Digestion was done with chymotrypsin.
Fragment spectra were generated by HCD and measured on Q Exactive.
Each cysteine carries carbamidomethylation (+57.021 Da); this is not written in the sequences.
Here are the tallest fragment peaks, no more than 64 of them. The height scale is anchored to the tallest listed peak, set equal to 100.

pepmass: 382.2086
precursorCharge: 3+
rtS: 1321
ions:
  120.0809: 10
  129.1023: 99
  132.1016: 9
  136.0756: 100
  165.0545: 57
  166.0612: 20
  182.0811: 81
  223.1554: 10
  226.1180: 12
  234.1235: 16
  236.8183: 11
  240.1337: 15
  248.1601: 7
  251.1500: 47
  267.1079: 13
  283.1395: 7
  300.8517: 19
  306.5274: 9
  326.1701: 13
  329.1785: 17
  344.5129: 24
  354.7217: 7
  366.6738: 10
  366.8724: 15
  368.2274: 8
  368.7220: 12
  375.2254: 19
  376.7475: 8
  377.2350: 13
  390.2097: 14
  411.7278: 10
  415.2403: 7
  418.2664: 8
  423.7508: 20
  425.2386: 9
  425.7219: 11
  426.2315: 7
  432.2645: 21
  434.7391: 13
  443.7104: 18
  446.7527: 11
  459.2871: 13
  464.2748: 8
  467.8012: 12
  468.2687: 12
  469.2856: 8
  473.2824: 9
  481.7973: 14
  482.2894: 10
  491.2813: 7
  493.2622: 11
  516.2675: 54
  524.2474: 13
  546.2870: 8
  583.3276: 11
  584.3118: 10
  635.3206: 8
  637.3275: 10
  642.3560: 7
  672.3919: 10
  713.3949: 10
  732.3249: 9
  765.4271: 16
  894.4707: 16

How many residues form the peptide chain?
The peptide has 9 residues.

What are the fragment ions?
y1 +Y: 182.0811
y4 +RDA: 524.2474
y5 +I: 637.3275
y6 +K: 765.4271
y7 +E: 894.4707
y8^2 +H: 516.2675
y8^3: 344.5129
b2 +LH: 251.1500
b7^2: 446.7527
a2: 223.1554
immonium Y: 136.0756

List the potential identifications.
#1 LHEKIRDAY | 99%